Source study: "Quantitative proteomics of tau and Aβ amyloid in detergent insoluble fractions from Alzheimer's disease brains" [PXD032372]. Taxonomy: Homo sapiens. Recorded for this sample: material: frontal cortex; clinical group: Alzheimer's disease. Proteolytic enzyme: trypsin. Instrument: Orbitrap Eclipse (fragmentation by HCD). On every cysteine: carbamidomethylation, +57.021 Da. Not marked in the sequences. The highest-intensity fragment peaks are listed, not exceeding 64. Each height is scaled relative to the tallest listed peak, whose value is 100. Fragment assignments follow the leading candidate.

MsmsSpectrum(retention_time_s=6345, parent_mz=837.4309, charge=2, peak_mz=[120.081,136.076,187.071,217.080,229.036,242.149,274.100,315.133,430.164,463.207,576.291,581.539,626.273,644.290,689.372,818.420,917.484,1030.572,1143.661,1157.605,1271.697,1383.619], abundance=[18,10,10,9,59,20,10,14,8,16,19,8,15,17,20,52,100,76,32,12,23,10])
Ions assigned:
ion	m/z
y3	463.207
y4	576.291
y5	689.372
y6	818.420
y7	917.484
y8	1030.572
y9	1143.661
y10	1271.697
b2	217.080
b3	274.100
b6	644.290
b6-H2O	626.273
internal-GE	187.071
internal-QL	242.149
Rank 1: TDGEQLIVEILQCR
Confidence in the match: 0.99
Competing matches: n/a
Mods: only the fixed ones; Molecular formula: C70H120N20O25S; Precursor mass error: +1.1 ppm; Bond coverage: 10 of 13; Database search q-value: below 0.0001; Protein match: Protein piccolo (PCLO, Q9Y6V0); Location: 5021-5034; Protein's organism: Homo sapiens; Precursor neutral mass: 1672.847 Da; Stretches of unproven order: T1-D2, Q12-R14